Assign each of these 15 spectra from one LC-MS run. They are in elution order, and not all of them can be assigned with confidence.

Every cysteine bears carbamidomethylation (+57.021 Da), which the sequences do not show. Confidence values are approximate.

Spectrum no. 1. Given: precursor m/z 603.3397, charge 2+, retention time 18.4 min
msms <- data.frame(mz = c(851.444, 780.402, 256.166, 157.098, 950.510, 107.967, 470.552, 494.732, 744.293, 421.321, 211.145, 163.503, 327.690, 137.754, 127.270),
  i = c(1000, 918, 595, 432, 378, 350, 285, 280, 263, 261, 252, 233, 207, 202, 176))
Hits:
#1 GVVVAGQSQAGAR[Label:13C(6)], probability 90%
What each peak is: 157.10 b2 | 256.17 b3 | 780.40 y8 | 851.44 y9 | 950.51 y10

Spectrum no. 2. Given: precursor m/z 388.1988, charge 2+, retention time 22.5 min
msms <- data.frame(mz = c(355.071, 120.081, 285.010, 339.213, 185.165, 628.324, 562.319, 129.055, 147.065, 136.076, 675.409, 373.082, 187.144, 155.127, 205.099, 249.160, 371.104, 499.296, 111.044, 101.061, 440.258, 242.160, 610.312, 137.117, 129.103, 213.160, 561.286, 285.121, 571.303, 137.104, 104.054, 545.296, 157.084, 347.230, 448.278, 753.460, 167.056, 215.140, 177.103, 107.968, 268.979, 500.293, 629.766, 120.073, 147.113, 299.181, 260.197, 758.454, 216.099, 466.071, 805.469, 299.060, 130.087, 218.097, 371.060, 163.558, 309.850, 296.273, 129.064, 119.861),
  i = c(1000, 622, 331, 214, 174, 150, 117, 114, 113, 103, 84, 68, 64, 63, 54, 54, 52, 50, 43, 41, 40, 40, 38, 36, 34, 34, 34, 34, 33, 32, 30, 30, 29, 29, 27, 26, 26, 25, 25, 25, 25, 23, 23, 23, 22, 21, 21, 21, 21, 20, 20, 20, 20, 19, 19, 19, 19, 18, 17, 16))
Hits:
#1 FGMTPSK[Label:13C(6)15N(2)], probability 99%
What each peak is: 104.05 imm M | 120.08 imm F | 137.12 y1-H2O | 155.13 y1 | 177.10 a2 | 205.10 b2 | 242.16 y2 | 339.21 y3 | 440.26 y4 | 571.30 y5 | 610.31 y6-H2O | 628.32 y6

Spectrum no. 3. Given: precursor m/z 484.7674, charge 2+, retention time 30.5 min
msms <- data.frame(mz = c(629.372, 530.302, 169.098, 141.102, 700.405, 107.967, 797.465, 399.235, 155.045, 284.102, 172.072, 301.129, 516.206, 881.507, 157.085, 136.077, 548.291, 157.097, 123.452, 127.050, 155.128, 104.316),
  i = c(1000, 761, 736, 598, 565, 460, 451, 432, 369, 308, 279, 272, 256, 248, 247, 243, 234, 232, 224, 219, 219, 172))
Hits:
#1 GNPAVSYVR[Label:13C(6)], probability 99%
What each peak is: 136.08 imm Y | 141.10 internal-PA-CO | 155.05 b2-NH3 | 169.10 internal-PA | 172.07 b2 | 399.24 y7++ | 530.30 y4 | 629.37 y5 | 700.41 y6 | 797.47 y7

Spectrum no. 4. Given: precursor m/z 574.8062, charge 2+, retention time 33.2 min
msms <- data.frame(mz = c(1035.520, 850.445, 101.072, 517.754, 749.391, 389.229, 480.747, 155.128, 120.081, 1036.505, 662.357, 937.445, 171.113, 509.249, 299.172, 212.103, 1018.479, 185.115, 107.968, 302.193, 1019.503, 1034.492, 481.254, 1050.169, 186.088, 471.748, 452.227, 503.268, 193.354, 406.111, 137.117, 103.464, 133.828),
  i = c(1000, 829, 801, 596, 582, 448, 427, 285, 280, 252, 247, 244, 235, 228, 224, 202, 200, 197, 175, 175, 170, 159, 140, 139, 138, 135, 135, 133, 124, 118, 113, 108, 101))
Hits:
#1 IGQTSSSVSFK[Label:13C(6)15N(2)], probability 99%
What each peak is: 101.07 imm Q | 120.08 imm F | 137.12 y1-H2O | 155.13 y1 | 171.11 b2 | 186.09 internal-GQ | 299.17 b3 | 302.19 y2 | 389.23 y3 | 480.75 y9-H2O++ | 509.25 y10-H2O++ | 662.36 y6 | 749.39 y7 | 850.45 y8 | 1018.48 y10-NH3 | 1035.52 y10

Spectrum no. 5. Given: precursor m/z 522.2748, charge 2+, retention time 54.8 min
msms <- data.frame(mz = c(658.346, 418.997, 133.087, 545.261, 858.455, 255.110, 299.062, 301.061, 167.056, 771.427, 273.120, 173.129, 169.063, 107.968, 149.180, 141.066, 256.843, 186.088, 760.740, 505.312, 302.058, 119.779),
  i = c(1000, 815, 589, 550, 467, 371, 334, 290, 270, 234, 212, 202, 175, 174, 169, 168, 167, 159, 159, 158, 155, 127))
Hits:
#1 ANSILFCGR[Label:13C(6)], probability 99%
What each peak is: 169.06 b2-NH3 | 186.09 b2 | 255.11 b3-H2O | 273.12 b3 | 545.26 y4 | 658.35 y5 | 771.43 y6 | 858.46 y7

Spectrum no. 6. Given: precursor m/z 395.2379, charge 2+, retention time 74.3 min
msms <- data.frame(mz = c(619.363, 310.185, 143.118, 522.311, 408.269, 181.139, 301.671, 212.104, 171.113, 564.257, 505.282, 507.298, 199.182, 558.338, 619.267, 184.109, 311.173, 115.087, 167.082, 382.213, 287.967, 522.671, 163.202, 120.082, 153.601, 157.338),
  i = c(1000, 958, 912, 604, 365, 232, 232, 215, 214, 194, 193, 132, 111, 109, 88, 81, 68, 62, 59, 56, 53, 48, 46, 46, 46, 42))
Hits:
#1 GLPNVQR[Label:13C(6)], probability 95%
What each peak is: 143.12 a2 | 171.11 b2 | 181.14 y1 | 184.11 internal-PN-CO | 212.10 internal-PN | 301.67 y5-NH3++ | 310.19 y5++ | 311.17 internal-PNV | 382.21 b4 | 408.27 y3 | 505.28 y4-NH3 | 522.31 y4 | 619.36 y5

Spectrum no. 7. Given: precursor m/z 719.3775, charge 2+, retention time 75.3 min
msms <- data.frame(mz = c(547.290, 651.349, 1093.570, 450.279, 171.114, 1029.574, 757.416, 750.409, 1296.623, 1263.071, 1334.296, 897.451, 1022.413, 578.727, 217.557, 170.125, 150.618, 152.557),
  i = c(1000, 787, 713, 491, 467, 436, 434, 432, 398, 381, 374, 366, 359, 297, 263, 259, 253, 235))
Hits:
#1 VASSPVM[Oxidation]VSNPATR[Label:13C(6)], probability 90%
What each peak is: 171.11 b2 | 450.28 y4 | 547.29 y10++ | 651.35 y6 | 750.41 y7 | 897.45 y8 | 1029.57 y10-CH4SO | 1093.57 y10

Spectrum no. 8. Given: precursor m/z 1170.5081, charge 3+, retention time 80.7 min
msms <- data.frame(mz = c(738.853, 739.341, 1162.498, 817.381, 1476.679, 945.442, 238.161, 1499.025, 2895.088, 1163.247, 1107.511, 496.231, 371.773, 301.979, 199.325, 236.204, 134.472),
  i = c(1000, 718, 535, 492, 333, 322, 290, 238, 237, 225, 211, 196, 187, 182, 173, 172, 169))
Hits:
#1 QGGYSQSNYNSPGSGQNYSGPPSSYQSSQGGYGR[Label:13C(6)], probability 60%
What each peak is: 238.16 y2 | 738.85 y14++ | 817.38 y8 | 945.44 y9 | 1162.50 y23++ | 1476.68 y14

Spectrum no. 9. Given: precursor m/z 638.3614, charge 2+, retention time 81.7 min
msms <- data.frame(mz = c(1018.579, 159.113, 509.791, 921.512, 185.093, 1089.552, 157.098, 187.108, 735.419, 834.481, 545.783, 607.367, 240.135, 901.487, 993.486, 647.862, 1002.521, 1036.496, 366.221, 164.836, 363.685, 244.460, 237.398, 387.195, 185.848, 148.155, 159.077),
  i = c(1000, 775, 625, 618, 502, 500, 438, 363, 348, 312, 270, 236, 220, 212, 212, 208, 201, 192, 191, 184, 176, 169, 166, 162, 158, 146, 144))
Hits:
#1 ASVPSVQIQGQR[Label:13C(6)], probability 99%
What each peak is: 157.10 internal-PS-CO | 159.08 b2 | 159.11 internal-SV-CO | 185.09 internal-PS | 187.11 internal-SV | 240.14 b3-H2O | 366.22 y3 | 509.79 y9++ | 607.37 y5 | 735.42 y6 | 834.48 y7 | 921.51 y8 | 1018.58 y9

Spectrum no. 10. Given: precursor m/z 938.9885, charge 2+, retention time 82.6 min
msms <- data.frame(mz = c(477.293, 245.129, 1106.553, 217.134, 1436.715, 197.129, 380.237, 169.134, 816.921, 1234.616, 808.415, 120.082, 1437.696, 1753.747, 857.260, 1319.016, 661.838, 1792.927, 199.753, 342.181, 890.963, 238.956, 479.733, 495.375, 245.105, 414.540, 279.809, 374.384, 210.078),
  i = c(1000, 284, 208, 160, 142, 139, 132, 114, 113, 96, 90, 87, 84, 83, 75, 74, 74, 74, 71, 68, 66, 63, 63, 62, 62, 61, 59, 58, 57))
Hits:
#1 PFPVTTQGSQQTQPPQK[Label:13C(6)15N(2)], probability 90%
What each peak is: 120.08 imm F | 169.13 internal-PV-CO | 197.13 internal-PV | 217.13 a2 | 245.13 b2 | 342.18 b3 | 380.24 y3 | 477.29 y4 | 808.42 y15-NH3++ | 816.92 y15++ | 1106.55 y10 | 1234.62 y11 | 1436.72 y13

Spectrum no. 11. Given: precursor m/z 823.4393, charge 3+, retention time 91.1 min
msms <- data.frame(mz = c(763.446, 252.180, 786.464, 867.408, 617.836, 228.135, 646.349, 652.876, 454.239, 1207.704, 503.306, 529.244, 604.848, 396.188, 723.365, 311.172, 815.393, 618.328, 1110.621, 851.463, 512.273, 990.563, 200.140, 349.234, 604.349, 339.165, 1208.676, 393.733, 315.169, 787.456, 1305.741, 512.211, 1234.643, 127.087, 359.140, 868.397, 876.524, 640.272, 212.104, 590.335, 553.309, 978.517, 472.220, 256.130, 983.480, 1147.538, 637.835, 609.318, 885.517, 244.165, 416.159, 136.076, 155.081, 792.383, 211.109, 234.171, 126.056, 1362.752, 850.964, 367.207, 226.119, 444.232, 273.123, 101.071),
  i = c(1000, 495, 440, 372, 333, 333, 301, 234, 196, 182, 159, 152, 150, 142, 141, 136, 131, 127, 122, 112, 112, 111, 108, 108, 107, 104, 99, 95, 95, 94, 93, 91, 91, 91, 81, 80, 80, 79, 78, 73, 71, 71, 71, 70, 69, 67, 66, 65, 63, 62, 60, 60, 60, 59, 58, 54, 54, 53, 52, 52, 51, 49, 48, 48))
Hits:
#1 NLSPTPASPNQGPPPQVPVSPGPPK[Label:13C(6)15N(2)], probability 99%
What each peak is: 101.07 imm Q | 200.14 a2 | 211.11 b2-NH3 | 228.14 b2 | 234.17 y2-H2O | 252.18 y2 | 256.13 internal-PAS | 315.17 b3 | 339.17 internal-SPGP | 349.23 y3 | 393.73 y8++ | 503.31 y5 | 590.34 y6 | 604.35 y12++ | 604.85 y12++ M+1 | 652.88 y13++ | 786.46 y8 | 850.96 y17++ | 885.52 y9 | 978.52 y20++ | 1110.62 y11 | 1147.54 b12-NH3 | 1207.70 y12

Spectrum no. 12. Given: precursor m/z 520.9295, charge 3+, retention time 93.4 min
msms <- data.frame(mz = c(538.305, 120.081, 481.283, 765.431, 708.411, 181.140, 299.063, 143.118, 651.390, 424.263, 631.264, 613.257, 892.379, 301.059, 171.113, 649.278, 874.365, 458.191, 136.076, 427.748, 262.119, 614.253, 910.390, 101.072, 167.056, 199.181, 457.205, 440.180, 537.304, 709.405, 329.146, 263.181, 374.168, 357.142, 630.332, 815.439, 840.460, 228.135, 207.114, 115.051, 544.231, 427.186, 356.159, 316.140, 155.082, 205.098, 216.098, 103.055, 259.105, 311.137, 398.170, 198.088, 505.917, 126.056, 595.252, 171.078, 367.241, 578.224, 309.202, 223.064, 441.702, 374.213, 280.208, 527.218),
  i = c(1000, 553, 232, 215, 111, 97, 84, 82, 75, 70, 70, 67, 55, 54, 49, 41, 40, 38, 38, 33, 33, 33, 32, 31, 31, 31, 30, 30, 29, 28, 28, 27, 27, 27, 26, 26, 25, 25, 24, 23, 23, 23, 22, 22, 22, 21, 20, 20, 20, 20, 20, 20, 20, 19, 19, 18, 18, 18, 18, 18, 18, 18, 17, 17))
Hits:
#1 QSSATSSFGGLGGGSVR[Label:13C(6)], probability 99%
What each peak is: 101.07 a1 | 115.05 internal-GG | 120.08 imm F | 143.12 internal-GL-CO | 171.11 internal-GL | 181.14 y1 | 198.09 b2-H2O | 205.10 internal-FG | 216.10 b2 | 228.14 internal-GGL | 259.11 internal-GGGS | 262.12 internal-FGG | 263.18 y2-NH3 | 280.21 y2 | 356.16 b4-H2O | 357.14 b4-NH3 | 367.24 y3 | 374.17 b4 | 374.21 y9-H2O++ | 424.26 y4 | 457.21 b5-H2O | 458.19 b5-NH3 | 481.28 y5 | 538.31 y6 | 631.26 b7-H2O | 649.28 b7 | 651.39 y7 | 708.41 y8 | 765.43 y9 | 892.38 b10-H2O | 910.39 b10

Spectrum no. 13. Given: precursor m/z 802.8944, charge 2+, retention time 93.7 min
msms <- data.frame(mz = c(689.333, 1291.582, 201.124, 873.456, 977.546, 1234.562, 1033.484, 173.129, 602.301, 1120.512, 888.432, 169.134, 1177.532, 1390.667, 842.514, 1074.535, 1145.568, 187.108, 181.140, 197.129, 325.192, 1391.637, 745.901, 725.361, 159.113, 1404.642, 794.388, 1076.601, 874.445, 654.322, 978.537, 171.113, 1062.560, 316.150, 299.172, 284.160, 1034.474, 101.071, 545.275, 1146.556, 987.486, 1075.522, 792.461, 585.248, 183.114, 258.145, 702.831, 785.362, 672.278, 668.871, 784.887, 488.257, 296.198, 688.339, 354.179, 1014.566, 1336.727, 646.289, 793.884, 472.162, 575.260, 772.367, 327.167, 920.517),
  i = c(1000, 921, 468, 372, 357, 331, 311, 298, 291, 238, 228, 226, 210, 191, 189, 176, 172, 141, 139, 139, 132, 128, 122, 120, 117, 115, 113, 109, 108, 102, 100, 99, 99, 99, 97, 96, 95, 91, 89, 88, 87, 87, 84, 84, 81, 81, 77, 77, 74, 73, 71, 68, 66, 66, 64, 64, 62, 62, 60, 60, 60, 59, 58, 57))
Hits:
#1 ISIGGGSCAISGGYGSR[Label:13C(6)], probability 99%
What each peak is: 171.11 internal-IG | 173.13 a2 | 181.14 y1 | 183.11 b2-H2O | 201.12 b2 | 258.15 internal-SIG | 296.20 b3-H2O | 325.19 y3 | 488.26 y4 | 545.28 y5 | 602.30 y6 | 646.29 y14++ | 689.33 y7 | 702.83 y15++ | 785.36 b9-H2O | 793.88 prec-H2O++ | 794.39 prec-NH3++ | 873.46 y9 | 1033.48 y10 | 1120.51 y11 | 1177.53 y12 | 1234.56 y13 | 1291.58 y14 | 1404.64 y15

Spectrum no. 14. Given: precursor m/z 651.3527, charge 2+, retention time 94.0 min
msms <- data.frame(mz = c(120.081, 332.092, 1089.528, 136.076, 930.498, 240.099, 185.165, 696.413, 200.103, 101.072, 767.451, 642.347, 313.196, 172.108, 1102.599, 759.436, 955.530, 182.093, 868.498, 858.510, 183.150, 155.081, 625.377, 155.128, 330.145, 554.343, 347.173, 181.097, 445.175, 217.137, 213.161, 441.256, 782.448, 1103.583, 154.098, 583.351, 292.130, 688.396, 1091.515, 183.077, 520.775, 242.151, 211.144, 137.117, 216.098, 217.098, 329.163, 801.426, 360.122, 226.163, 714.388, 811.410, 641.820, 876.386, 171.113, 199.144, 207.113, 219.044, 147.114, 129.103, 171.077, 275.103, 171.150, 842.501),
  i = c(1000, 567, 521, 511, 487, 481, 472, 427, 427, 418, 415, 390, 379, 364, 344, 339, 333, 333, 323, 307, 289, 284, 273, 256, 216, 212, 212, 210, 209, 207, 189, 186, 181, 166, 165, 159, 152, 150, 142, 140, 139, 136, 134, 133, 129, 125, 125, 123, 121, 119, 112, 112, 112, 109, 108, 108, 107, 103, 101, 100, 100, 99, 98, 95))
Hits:
#1 QAFSTAAALQSAK[Label:13C(6)15N(2)], probability 99%
What each peak is: 101.07 a1 | 120.08 imm F | 137.12 y1-H2O | 155.13 y1 | 172.11 a2 | 182.09 b2-H2O | 183.08 b2-NH3 | 200.10 b2 | 216.10 internal-QS | 226.16 y2 | 242.15 internal-LQ | 313.20 y3 | 329.16 b3-H2O | 330.15 b3-NH3 | 347.17 b3 | 441.26 y4 | 554.34 y5 | 625.38 y6 | 642.35 prec-H2O++ | 696.41 y7 | 767.45 y8 | 868.50 y9 | 955.53 y10 | 1102.60 y11

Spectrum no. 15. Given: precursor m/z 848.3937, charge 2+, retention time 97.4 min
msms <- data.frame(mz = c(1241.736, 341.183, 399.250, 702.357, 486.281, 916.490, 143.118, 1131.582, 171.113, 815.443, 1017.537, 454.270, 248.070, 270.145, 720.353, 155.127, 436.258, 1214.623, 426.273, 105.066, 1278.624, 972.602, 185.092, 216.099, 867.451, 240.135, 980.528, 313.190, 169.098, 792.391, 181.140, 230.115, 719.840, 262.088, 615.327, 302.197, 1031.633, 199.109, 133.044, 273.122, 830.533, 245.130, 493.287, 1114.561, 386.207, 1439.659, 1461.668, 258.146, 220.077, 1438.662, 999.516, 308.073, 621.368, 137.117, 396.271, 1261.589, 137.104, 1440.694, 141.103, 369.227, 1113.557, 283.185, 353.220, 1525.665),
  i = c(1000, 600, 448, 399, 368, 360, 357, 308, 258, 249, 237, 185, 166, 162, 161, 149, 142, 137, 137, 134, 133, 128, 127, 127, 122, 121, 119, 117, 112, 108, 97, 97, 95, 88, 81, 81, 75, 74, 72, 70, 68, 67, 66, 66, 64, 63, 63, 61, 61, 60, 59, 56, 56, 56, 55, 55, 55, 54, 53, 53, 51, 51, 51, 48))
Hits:
#1 GISCM[Oxidation]NTTLSESPFK[Label:13C(6)15N(2)], probability 99%
What each peak is: 133.04 imm C(cam) | 137.12 y1-H2O | 143.12 a2 | 155.13 y1 | 171.11 b2 | 185.09 internal-SP | 216.10 internal-NT | 220.08 internal-SC-CO | 240.14 b3-H2O | 245.13 internal-PF | 248.07 internal-SC | 258.15 b3 | 262.09 internal-M[Oxidation]N | 302.20 y2 | 308.07 internal-CM[Oxidation] | 399.25 y3 | 486.28 y4 | 615.33 y5 | 702.36 y6 | 815.44 y7 | 916.49 y8 | 1017.54 y9 | 1114.56 y10-NH3 | 1131.58 y10 | 1214.62 y11-CH4SO | 1261.59 y11-NH3 | 1278.62 y11 | 1438.66 y12 | 1439.66 y12 M+1

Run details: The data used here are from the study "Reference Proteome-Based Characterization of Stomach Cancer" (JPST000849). Sample from Homo sapiens. Gastric cancer cell lysates mixed with a heavy SILAC-labelled reference proteome, digested, peptides fractionated, and fractions analysed by LC-MS/MS on a Q Exactive. Cleavage enzyme: trypsin. The mass spectrometer used was Q Exactive, with HCD as the fragmentation method.